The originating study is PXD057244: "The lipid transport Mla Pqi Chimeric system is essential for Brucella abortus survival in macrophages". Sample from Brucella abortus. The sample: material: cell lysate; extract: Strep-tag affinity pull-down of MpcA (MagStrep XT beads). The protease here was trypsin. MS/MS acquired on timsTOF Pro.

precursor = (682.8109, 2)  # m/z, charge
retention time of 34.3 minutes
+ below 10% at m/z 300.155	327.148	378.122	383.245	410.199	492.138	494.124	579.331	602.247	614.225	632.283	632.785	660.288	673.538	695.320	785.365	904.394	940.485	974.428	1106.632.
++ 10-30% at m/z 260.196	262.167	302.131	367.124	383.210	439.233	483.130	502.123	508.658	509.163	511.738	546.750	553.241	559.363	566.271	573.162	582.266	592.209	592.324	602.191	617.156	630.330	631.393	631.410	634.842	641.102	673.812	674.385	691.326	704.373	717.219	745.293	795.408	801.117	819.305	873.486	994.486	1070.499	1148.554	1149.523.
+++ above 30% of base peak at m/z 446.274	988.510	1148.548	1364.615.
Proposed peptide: TDC[Carbamidomethyl]DQDALWLK (confidence 0.99)
Modifications: carbamidomethylation on C3
Molecular formula: C58H89N15O21S
Intensity explained: 44%
Bonds covered: 7 of 10
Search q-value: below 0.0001
Taxon: Brucella abortus
Measured neutral mass: 1363.607 Da
Assignments:
  260.196 y2
  300.155 internal DAL
  446.274 y3
  492.138 b4
  559.363 y4
  566.271 y9-NH3 2+
  602.191 b5-H2O
  632.283 y10 2+
  632.785 y10 2+ M+1
  673.812 prec-H2O 2+
  717.219 b6-H2O
  873.486 y7
  988.510 y8
  1148.548 y9
  1364.615 prec